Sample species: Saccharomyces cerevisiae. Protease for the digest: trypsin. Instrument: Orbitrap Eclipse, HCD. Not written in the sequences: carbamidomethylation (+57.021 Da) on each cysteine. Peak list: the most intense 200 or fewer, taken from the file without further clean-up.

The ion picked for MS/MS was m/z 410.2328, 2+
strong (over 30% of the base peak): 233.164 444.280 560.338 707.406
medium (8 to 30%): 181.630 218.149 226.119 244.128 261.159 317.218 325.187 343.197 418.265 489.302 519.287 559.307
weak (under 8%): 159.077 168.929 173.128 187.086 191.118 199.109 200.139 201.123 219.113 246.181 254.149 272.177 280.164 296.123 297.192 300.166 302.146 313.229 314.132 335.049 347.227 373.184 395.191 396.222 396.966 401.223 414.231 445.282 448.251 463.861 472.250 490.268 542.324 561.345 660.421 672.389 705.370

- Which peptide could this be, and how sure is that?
  * FIDPTVK (almost certain)

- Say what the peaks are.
  233.164 [a2] | 246.181 [y2] | 261.159 [b2] | 296.123 [int DPT-H2O] | 314.132 [int DPT] | 347.227 [y3] | 401.223 [precursor-H2O²⁺] | 444.280 [y4] | 445.282 [y4 13C] | 559.307 [y5] | 672.389 [y6]

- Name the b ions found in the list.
  b2.

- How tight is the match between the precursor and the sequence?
  The calculated value is m/z 410.2342, and the resulting error is -3.4 ppm.